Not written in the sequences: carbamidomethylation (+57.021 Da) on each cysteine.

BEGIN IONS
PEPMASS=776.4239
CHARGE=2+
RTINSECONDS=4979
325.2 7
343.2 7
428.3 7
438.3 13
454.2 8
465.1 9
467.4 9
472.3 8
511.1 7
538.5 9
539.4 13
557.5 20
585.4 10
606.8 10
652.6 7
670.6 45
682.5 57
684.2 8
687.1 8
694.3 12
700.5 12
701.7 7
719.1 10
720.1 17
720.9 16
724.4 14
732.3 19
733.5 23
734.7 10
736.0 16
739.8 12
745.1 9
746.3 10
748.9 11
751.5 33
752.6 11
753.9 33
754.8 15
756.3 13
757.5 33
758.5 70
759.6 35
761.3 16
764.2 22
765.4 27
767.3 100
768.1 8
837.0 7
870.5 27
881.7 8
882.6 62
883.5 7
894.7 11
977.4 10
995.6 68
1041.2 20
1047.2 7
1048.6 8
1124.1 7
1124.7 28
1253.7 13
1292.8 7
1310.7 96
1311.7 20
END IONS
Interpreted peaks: 428.3 = b4, 438.3 = y4, 539.4 = b5-H2O, 557.5 = b5, 585.4 = y5, 652.6 = b6-H2O, 670.6 = b6, 682.5 = y6, 720.1 = y13++, 751.5 = b7-H2O, 752.6 = b7-H2O M+1, 765.4 = y7-H2O, 767.3 = prec-H2O++, 870.5 = b8, 882.6 = y8, 883.5 = y8 M+1, 995.6 = y9, 1124.7 = y10, 1253.7 = y11, 1292.8 = y12-H2O, 1310.7 = y12, 1311.7 = y12 M+1
Top hit: LKGEELVTPFGSFK [99%]
Mods: none
Formula: C73H114N16O21
Theoretical neutral mass: 1550.8344 Da
Precursor error: -0.8 ppm
Matched intensity: 54%
Taxon: Saccharomyces cerevisiae
Observed mass: 1550.833 Da
Residues the ladder does not order: V7-T8, G11-K14

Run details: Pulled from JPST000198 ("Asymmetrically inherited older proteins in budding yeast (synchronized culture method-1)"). The origin of the sample is Saccharomyces cerevisiae. The study looks for older proteins that are asymmetrically kept by budding yeast mother cells during division. Cells were synchronized in G1 with alpha-factor mating pheromone, then grown through one cycle while newly made proteins were labelled with a stable isotope amino acid. Mother and daughter cells were then separated and analysed in three datasets, each split into fractions. Recorded for this sample: material: daughter cells; treatment: alpha-factor synchronization; time: one cell cycle after G1 release; fraction: fraction 11. Proteolytic enzyme: trypsin. MS instrument: LTQ Orbitrap. The fragment scans are low resolution (about ±0.5 m/z).